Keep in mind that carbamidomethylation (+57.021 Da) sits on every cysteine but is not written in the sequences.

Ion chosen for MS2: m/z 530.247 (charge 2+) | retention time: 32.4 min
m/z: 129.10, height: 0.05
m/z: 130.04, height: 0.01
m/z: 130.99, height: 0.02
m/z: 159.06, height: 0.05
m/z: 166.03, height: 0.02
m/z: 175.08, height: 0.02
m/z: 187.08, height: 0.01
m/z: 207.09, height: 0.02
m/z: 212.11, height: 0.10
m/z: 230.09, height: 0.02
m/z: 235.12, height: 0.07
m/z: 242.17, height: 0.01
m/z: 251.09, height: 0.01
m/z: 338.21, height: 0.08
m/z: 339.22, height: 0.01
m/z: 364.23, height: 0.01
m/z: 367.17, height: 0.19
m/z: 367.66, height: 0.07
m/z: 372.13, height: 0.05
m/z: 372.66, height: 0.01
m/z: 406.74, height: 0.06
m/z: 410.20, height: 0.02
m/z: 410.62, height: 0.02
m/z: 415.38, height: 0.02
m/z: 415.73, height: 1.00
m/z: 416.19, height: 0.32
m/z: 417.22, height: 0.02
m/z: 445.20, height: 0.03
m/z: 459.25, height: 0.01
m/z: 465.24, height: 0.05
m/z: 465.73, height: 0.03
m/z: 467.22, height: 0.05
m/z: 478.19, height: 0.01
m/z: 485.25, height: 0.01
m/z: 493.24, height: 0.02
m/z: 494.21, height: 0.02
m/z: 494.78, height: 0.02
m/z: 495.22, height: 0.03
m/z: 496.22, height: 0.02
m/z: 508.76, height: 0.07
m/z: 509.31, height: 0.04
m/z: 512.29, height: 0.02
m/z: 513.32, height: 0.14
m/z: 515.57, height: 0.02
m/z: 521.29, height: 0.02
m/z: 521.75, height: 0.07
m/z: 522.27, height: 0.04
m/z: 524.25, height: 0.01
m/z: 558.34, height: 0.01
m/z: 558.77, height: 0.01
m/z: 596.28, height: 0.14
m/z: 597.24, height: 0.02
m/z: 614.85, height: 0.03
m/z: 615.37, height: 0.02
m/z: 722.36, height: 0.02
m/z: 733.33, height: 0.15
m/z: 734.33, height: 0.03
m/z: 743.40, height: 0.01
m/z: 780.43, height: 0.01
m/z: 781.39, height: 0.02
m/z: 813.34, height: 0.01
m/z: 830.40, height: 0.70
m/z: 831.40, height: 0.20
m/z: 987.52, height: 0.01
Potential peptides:
  [Carbamyl]-SVPHEEYR (confidence 85%)
Elemental formula: C45H66N14O16 | Calculated monoisotopic mass: 1058.4781 Da | Intensity explained: 64% | Bonds covered: 7 of 7 | Protein match: Myelin expression factor 2 (MYEF2, Q9P2K5) | Residues: 311-318 | Organism: Homo sapiens | Measured neutral mass: 1058.479 Da | Stretches of unproven order: none
Fragment assignments:
130.99	b1
175.08	y1
212.11	b2-H2O
338.21	y2
367.17	y5++
406.74	y6-H2O++
415.73	y6++
465.24	y7++
467.22	y3
521.29	precursor-H2O++
596.28	y4
597.24	y4 isotope
733.33	y5
734.33	y5 isotope
830.40	y6
831.40	y6 isotope

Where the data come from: Species of origin: Homo sapiens. The peptides result from digestion with trypsin. Fragmentation was carried out by HCD, with Orbitrap Fusion Lumos as the instrument. Fragments were measured at unit resolution, so match them within 0.5 m/z.